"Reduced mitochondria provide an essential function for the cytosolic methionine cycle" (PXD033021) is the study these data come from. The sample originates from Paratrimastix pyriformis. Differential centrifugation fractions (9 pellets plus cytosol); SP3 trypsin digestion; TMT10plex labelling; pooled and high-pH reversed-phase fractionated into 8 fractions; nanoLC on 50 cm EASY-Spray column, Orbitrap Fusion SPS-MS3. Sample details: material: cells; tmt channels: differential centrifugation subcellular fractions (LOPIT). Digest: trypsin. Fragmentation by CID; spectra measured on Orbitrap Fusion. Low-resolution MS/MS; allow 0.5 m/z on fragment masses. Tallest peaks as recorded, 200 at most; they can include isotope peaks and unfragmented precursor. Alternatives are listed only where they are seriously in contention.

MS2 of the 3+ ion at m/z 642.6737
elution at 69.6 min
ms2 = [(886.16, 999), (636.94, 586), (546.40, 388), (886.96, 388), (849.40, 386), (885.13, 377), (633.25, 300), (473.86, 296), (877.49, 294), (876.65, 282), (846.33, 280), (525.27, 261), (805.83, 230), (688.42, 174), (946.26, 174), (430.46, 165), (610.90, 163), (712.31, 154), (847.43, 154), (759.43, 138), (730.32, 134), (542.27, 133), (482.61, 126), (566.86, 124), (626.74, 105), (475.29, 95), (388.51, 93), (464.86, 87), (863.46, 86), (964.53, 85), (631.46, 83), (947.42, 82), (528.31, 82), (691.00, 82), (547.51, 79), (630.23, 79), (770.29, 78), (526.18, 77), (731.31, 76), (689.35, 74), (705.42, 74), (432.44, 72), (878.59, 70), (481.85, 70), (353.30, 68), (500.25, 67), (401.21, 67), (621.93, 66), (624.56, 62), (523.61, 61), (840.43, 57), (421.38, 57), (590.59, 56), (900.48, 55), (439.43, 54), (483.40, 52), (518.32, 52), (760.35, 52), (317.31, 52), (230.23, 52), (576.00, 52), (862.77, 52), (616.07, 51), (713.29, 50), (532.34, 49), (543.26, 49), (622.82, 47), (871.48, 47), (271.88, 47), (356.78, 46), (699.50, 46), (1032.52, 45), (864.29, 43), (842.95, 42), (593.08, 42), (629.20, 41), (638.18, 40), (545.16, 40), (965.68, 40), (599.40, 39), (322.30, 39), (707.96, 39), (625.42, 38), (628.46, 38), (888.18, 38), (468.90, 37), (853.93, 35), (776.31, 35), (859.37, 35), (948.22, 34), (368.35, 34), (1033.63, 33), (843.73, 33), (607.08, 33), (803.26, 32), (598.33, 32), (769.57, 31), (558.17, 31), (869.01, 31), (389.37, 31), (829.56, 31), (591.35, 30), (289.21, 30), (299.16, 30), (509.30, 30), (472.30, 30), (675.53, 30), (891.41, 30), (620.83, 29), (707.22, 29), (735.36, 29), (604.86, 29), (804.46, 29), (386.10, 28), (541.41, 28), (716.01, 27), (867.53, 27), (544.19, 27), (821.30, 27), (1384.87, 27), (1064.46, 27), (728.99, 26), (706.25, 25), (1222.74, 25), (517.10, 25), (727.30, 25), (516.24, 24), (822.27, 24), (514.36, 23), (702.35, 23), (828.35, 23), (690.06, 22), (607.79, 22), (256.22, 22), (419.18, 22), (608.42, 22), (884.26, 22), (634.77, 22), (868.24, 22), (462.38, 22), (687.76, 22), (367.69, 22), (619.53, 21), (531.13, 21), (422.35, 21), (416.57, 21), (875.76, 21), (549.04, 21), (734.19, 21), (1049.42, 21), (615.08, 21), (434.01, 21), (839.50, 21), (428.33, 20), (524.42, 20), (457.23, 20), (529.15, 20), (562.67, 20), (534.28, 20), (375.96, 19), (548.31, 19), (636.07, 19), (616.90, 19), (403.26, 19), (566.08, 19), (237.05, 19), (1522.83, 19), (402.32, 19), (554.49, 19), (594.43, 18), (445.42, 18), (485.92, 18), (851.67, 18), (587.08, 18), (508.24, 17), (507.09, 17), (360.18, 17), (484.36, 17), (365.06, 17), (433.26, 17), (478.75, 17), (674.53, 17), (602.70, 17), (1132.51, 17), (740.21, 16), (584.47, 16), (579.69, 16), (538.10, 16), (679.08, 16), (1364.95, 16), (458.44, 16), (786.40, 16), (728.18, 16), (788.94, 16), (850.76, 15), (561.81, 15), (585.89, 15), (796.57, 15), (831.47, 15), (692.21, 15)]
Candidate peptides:
* [+229.1629]-SASAPSFSVSAYPNRR (confidence 99%)
Elemental formula: C81[13C]4H133N24[15N]O26; Precursor mass error: +1.8 ppm; Bond coverage: 11 of 15; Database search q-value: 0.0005; Protein's organism: Paratrimastix pyriformis; Measured neutral mass: 1924.999 Da; Order taken from the database: A2-S3, P5-S6, P13-R15
What each peak is: 289.21 [a_1], 317.31 [b_1], 473.86 [b_8-H2O^2], 475.29 [b_3], 482.61 [b_8^2], 525.27 [y_9^2 or y_4-NH3], 528.31 [b_4-H2O], 529.15 [b_4-H2O M+1], 542.27 [y_4], 543.26 [y_4 M+1], 546.40 [b_4], 547.51 [b_4 M+1], 566.86 [b_10-H2O^2], 633.25 [y_11-H2O^2], 636.94 [parent-H2O^3], 688.42 [y_5-NH3], 689.35 [y_5-NH3 M+1], 691.00 [y_12^2], 705.42 [y_5], 706.25 [y_5 M+1], 712.31 [b_6-H2O], 713.29 [b_6-H2O M+1], 730.32 [b_6], 731.31 [b_6 M+1], 759.43 [y_6-NH3], 760.35 [y_6-NH3 M+1], 776.31 [y_6], 805.83 [y_15^2], 846.33 [y_7-NH3], 847.43 [y_7-NH3 M+1], 849.40 [a_7], 863.46 [y_7], 864.29 [y_7 M+1], 876.65 [b_15^2], 877.49 [b_7], 878.59 [b_7 M+1], 964.53 [b_8], 965.68 [b_8 M+1]